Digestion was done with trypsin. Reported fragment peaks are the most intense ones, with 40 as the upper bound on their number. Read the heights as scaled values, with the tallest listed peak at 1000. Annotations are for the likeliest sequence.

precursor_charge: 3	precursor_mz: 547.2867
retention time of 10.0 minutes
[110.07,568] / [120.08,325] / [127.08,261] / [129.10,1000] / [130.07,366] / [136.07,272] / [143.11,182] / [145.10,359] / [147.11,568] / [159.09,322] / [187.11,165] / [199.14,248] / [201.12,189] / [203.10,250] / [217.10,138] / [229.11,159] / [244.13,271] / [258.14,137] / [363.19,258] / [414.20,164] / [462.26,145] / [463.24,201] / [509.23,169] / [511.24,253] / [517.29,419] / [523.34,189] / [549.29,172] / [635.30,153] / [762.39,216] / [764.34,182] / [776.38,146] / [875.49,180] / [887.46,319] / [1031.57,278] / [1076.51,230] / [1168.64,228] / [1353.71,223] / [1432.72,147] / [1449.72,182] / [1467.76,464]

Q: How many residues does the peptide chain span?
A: Number of residues: 17.

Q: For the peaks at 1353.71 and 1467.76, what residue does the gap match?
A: The gap comes to 114.05. The residue that fits is asparagine (N), residue mass 114.04.

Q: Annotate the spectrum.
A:
y3 +SEK	363.19
y4 +V	462.26
y5 +S	549.29
y7 +NV	762.39
y8 +I	875.49
y10 +GV	1031.57
y11 +H	1168.64
y14 +GGA	1353.71
y15 +N	1467.76
a2	145.10
immonium H	110.07

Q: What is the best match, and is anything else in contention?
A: {"ATNGGAHGVINVSVSEK": "99%"}